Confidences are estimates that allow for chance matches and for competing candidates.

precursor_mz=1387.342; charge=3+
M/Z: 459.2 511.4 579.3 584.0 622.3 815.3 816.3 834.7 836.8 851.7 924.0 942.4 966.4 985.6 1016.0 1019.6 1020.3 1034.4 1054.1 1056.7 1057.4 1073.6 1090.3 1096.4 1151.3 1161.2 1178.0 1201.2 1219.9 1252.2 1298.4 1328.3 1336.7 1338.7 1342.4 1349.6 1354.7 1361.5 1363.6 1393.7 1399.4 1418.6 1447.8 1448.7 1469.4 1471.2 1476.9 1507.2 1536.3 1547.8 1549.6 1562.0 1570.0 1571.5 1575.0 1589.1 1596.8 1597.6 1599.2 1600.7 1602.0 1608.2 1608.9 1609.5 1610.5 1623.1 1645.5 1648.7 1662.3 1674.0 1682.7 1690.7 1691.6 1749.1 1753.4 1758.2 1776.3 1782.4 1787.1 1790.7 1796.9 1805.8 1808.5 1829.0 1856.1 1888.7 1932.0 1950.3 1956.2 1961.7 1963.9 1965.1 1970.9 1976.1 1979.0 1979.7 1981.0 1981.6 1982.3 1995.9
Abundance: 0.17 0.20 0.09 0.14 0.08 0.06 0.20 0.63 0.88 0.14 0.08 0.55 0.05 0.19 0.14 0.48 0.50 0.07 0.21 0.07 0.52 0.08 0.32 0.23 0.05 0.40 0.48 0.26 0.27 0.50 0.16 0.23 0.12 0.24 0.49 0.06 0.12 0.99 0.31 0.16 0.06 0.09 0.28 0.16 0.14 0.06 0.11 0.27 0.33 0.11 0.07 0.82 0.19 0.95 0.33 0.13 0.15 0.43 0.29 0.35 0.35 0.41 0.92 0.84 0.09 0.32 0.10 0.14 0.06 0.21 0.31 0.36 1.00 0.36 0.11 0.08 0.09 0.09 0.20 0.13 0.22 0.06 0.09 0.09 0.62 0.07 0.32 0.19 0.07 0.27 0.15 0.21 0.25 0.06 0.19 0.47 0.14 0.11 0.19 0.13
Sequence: AYLGSTWYPGGPLNTNIGSVM(ox)YEPQS(fo)IEAPQNTFIDGK
Estimated confidence: 0.40
Also possible: n/a
Observed mass: 4159.004 Da
Labelled peaks: 579.3 y5, 836.8 y15(2+), 942.4 b8, 966.4 b19-H2O(2+), 1016.0 b20-H2O(2+), 1019.6 y9, 1056.7 y18(2+), 1073.6 y10-NH3, 1090.3 y10, 1096.4 b10, 1178.0 y21(2+), 1342.4 y24(2+), 1363.6 b13, 1399.4 y25(2+), 1447.8 y13, 1448.7 y13 iso1, 1471.2 b27(2+), 1571.5 b29(2+), 1609.5 y30(2+), 1691.6 y31(2+), 1782.4 b33-H2O(2+), 1805.8 b17, 1856.1 b34-H2O(2+), 1965.1 y17, 1979.0 b36(2+)

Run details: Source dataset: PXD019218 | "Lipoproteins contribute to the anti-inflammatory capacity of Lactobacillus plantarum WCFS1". This one is from Lactiplantibacillus plantarum WCFS1. The digestion used trypsin. Instrument: LTQ Orbitrap, CID. Fragments were measured at unit resolution, so match them within 0.5 m/z.